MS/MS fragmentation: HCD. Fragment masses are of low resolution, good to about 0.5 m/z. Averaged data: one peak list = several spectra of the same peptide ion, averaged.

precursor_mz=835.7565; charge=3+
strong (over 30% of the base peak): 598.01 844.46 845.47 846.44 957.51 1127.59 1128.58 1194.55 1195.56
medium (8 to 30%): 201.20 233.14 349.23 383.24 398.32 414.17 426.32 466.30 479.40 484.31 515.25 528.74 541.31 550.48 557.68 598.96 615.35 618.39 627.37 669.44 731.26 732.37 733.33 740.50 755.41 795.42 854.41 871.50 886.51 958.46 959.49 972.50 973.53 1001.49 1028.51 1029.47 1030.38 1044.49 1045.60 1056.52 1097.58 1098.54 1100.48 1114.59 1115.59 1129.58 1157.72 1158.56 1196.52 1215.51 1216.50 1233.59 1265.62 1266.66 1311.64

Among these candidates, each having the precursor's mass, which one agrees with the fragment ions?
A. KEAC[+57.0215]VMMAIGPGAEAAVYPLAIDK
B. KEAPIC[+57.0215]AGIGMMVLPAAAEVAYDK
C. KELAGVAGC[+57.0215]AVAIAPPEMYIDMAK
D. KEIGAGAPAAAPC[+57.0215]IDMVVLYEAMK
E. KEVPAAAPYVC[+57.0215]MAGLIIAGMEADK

Option C, KELAGVAGC[+57.0215]AVAIAPPEMYIDMAK. How many b and y ions does each candidate match? 3 for A, 5 for B, 15 for C, 8 for D and 2 for E.

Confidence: 99%
Peaks accounted for:
- y3, 349.23
- y6, 740.50
- y7, 871.50
- y9, 1097.58
- y10, 1194.55
- y10++, 598.01
- y11, 1265.62
- b7, 669.44
- b9, 886.51
- b10, 957.51
- b10++, 479.40
- b11, 1056.52
- b11++, 528.74
- b12, 1127.59
- b14, 1311.64
- y7-NH3, 854.41
- b10 iso1, 958.46
- y9 iso1, 1098.54
- y10 iso1, 1195.56
- y11 iso1, 1266.66